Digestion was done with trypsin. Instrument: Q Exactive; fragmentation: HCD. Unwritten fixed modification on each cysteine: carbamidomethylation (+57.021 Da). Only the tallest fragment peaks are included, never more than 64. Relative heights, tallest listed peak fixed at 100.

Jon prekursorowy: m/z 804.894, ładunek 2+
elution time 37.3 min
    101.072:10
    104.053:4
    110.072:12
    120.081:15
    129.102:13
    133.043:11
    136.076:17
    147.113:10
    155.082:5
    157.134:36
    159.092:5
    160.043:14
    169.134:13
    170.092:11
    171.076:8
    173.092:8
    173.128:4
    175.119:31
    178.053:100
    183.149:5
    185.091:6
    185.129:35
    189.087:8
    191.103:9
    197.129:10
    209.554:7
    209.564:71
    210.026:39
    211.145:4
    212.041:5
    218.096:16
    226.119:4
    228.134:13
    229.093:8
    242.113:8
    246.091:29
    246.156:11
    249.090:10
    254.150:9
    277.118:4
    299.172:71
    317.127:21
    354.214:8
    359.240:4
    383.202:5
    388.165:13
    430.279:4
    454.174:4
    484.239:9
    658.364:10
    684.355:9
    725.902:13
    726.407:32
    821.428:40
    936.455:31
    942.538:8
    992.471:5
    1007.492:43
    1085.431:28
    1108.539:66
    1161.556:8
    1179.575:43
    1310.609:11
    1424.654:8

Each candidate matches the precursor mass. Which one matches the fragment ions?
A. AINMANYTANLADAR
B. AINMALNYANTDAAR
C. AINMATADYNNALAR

AINMATADYNNALAR, labeled C.

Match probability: 99%
Ion assignments: 104.053 (immonium M), 136.076 (immonium Y), 155.082 (int AT-H2O), 157.134 (a2), 173.092 (int AT), 175.119 (y1), 185.129 (b2), 218.096 (int NM-CO), 228.134 (int IN), 229.093 (int NN), 246.091 (int NM), 246.156 (y2), 299.172 (b3), 317.127 (int NMA), 359.240 (y3), 430.279 (y4), 658.364 (y6), 821.428 (y7), 936.455 (y8), 1007.492 (y9), 1108.539 (y10), 1161.556 (y11-H2O), 1179.575 (y11), 1310.609 (y12), 1424.654 (y13)